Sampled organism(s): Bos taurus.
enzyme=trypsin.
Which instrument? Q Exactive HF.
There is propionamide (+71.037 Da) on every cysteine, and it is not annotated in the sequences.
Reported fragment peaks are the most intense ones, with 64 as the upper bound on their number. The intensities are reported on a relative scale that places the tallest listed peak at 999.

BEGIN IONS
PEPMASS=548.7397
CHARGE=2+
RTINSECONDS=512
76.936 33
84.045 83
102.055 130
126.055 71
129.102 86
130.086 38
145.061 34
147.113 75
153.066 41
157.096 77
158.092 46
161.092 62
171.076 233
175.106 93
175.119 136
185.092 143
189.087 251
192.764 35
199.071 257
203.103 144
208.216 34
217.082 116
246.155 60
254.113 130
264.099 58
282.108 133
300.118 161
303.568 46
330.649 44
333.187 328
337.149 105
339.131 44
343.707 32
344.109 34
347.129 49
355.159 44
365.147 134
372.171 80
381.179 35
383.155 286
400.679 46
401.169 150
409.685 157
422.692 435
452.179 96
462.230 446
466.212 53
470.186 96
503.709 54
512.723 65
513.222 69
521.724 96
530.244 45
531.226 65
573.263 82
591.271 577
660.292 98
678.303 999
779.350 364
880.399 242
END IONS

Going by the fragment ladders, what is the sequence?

Precursor at m/z 548.7397 and 2+, hence neutral mass 1095.465 Da.

y series, C-terminal residue first, counted from water plus a proton (19.018):
y1 175.119: +156.101 = R
y2 246.155: +71.036 = A
y3 333.187: +87.032 = S
y4 462.230: +129.043 = possibly E
y5 591.271: +129.041 = E
y6 678.303: +87.032 = S
y7 779.350: +101.047 = T
y8 880.399: +101.049 = T
Going from the last y ion to the whole peptide (MH+): 216.07 = tentatively D + T, or E + S, order unknown

Reading, N- to C-terminus: [216.07]TTSE[129.043]SAR (unresolved stretches are given as masses).

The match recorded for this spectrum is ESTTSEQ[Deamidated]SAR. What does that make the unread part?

Gap 216.07 -> ES (216.075)
Gap 129.043 -> Q[Deamidated] (129.043)
The whole peptide comes to 1095.468 Da, against 1095.465 measured.

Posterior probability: 0.99
Peak annotations:
m/z 84.045: imm(E-H2O)
m/z 102.055: a(1)
m/z 158.092: y(1)-NH3
m/z 175.106: internal TT-CO
m/z 175.119: y(1)
m/z 185.092: internal TT-H2O
m/z 189.087: a(2)
m/z 199.071: b(2)-H2O
m/z 203.103: internal TT
m/z 217.082: b(2)
m/z 246.155: y(2)
m/z 300.118: b(3)-H2O
m/z 330.649: y(6)-H2O++
m/z 333.187: y(3)
m/z 401.169: b(4)-H2O
m/z 462.230: y(4)
m/z 573.263: y(5)-H2O
m/z 591.271: y(5)
m/z 660.292: y(6)-H2O
m/z 678.303: y(6)
m/z 779.350: y(7)
m/z 880.399: y(8)